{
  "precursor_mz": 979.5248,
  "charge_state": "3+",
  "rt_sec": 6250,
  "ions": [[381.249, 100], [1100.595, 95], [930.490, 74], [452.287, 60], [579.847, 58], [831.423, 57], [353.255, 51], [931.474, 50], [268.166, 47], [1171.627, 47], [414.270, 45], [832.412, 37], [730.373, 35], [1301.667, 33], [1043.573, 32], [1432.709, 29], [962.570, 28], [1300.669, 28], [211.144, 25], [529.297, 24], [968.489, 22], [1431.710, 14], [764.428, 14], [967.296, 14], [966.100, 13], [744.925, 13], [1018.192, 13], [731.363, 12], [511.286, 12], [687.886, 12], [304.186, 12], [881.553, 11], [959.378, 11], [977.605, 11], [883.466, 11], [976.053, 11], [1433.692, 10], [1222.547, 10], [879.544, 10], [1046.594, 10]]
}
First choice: [Delta:H(2)C(2)]-LAGLAPNTVVTLESLMEAGIVTSNDGPLK
Posterior probability: 90%
Intensity explained: 69%; Protein: Large ribosomal subunit protein uL15 (rplO, P73303); Position in protein: 83-111; Taxon: Synechocystis sp.; Order taken from the database: L1-A2, P6-T8, T11-L15, S23-N24, G26-K29
Ion assignments: 211.144 (b2), 268.166 (b3), 353.255 (a4), 381.249 (b4), 414.270 (y4), 452.287 (b5), 511.286 (y5-H2O), 529.297 (y5), 730.373 (y7), 764.428 (b8), 831.423 (y8), 930.490 (y9), 962.570 (b10), 1043.573 (y10), 1046.594 (b11-NH3), 1100.595 (y11), 1171.627 (y12), 1300.669 (y13), 1301.667 (y13 isotope), 1431.710 (y14)

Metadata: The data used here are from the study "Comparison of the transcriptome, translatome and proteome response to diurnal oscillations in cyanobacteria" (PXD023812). This one is from Synechocystis sp. PCC 6803 substr. GT-I. Bead-beating lysis in 8 M urea/TEAB, DTT/CAA reduction-alkylation, Lys-C then trypsin digestion, C18 Sep-Pak cleanup; nanoLC on 50 cm C18 column, 90 min gradient, Q Exactive HF data-dependent Top 8 acquisition. Sample conditions: strain: PCC 6803 substrain GT-I; material: cells; medium: BG-11; setting: turbidostat photobioreactor, artificial day-night light regime, 7% CO2. Proteins were cut into peptides with trypsin. Instrument: Q Exactive HF, HCD.